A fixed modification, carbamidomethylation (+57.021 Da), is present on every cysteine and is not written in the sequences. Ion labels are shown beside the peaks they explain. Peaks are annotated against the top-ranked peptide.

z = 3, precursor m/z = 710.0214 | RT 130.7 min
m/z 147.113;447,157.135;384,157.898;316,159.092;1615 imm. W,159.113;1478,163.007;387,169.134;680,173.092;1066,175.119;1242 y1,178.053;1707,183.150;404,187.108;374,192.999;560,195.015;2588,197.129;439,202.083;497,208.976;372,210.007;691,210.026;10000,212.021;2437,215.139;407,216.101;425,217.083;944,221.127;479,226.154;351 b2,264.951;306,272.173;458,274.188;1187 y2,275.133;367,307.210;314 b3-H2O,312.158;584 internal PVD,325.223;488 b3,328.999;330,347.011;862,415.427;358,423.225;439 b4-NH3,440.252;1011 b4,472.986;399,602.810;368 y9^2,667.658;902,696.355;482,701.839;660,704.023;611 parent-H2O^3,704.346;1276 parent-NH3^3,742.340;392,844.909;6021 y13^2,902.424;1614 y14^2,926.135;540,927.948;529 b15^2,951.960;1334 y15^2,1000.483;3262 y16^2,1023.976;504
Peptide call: KPVDPEEELRWMSQEVR [strong, 90%]
Modified residues: none
Calculated monoisotopic mass: 2127.0419 Da
Precursor error: +0.2 ppm
Share of listed intensity explained: 40%
Bonds covered: 7 of 16
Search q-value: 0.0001
Precursor neutral mass: 2127.042 Da

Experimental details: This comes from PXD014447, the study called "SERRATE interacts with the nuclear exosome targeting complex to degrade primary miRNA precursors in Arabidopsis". Species: Arabidopsis thaliana. Proteolysis was carried out with trypsin. Mass spectrometer used: Q Exactive.